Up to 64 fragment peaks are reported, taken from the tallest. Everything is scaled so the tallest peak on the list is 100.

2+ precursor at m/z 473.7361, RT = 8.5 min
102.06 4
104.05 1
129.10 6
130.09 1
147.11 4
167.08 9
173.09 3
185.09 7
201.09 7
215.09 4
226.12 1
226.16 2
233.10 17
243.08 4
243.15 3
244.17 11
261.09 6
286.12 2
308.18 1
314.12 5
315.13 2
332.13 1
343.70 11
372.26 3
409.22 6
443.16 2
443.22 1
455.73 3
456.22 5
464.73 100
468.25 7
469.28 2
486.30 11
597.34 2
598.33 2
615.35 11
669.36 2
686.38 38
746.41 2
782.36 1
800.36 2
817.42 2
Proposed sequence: EMAENKPK
Estimated confidence: 99%
Runners-up: -
PTMs: none; Molecular formula: C39H67N11O14S; Precursor mass error: -1.4 ppm; Intensity explained: 86%; Protein match: Prospero homeobox protein 1 (Prox1, P48437); Species: Mus musculus; Termini: one end was not made by the enzyme; Order not shown by the fragments: none
Matched peaks:
ion	m/z
a1	102.06
immonium M	104.05
y1-H2O	129.10
y1-NH3	130.09
y1	147.11
int. AE-CO	173.09
int. AE	201.09
y2-H2O	226.16
a2	233.10
b2-H2O	243.08
int. NK	243.15
y2	244.17
b2	261.09
y5(2+)	308.18
b3-H2O	314.12
int. AEN	315.13
b3	332.13
y6(2+)	343.70
y3	372.26
y7(2+)	409.22
b4-H2O	443.16
parent-H2O(2+)	464.73
y4-NH3	469.28
y4	486.30
y5-H2O	597.34
y5-NH3	598.33
y5	615.35
y6	686.38
b7-H2O	782.36
b7	800.36
y7	817.42

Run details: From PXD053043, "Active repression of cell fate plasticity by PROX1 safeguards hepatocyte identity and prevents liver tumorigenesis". Biological source: Mus musculus. Sample conditions: strain: C57BL/6N; extract: nuclear lysate immunoprecipitation. Digest: trypsin. Mass spectrometer Orbitrap Exploris 480, fragmentation HCD.